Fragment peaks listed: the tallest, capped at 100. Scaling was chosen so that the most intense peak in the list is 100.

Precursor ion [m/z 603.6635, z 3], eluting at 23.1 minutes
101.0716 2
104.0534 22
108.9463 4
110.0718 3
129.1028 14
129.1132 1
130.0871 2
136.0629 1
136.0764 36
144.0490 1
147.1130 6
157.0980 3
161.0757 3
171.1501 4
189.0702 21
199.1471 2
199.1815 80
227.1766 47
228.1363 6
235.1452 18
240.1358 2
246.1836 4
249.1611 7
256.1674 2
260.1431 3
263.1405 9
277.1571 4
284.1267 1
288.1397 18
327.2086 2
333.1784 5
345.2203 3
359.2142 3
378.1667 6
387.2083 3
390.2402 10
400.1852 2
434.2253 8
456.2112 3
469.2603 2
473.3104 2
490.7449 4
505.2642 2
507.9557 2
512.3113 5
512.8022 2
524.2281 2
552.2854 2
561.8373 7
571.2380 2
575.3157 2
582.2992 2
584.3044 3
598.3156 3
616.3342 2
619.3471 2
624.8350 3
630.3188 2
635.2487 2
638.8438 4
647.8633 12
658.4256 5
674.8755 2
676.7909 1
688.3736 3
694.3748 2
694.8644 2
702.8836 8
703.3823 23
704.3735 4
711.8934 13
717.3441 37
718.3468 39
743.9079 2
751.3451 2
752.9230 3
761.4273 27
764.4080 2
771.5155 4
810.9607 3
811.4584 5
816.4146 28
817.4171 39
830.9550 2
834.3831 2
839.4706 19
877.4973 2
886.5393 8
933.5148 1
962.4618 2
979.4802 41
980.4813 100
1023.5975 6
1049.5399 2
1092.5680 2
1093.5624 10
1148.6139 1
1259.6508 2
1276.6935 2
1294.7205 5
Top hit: MGVVQGDVHDIGKNLVK
Reliability: confident
Precursor error: +4.0 ppm | Intensity explained: 33% | Cleavages seen: 14 of 16 | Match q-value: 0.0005 | Specificity: one end was not made by the enzyme | Stretches of unproven order: G12-K13, N14-L15
What each peak is: 717.34 [b14-NH3++] | 761.43 [y14++] | 703.38 [y13-NH3++] | 104.05 [Imm-M] | 189.07 [b2] | 839.47 [y16++] | 288.14 [b3] | 129.10 [y1-H2O] | 711.89 [y13++] | 647.86 [y12++] | 702.88 [y13-H2O++] | 886.54 [y8] | 561.84 [y10++] | 147.11 [y1] | 1023.60 [y9] | 811.46 [y15++ isotope] | 658.43 [y6] | 1294.72 [y12] | 246.18 [y2] | 771.52 [y7] | 810.96 [y15++] | 110.07 [Imm-H] | 359.21 [a4] | 260.14 [a3] | 161.08 [a2] | 387.21 [b4] | 101.07 [Imm-Q] | 256.17 [internal-GVV] | 400.19 [internal-VQGD] | 830.96 [y16-NH3++] | 1276.69 [y12-H2O] | 130.09 [y1-NH3] | 473.31 [y4] | 507.96 [y14+++] | 619.35 [y11++]

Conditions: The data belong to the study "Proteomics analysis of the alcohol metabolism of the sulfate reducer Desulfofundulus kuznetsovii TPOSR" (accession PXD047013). The sample was obtained from Desulfofundulus sp. TPOSR. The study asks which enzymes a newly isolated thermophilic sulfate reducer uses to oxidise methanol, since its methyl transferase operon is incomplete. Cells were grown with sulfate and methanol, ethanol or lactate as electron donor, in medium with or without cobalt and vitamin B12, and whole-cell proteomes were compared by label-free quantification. The sample: strain: TPOSR (DSM 110707); genome: GCF_011393055.1; material: cells; treatment: methanol (20 mM) as electron donor; time: mid-exponential phase. Enzymatic digestion was performed using trypsin. Tandem mass spectra were obtained on Orbitrap Exploris 480 by means of HCD fragmentation.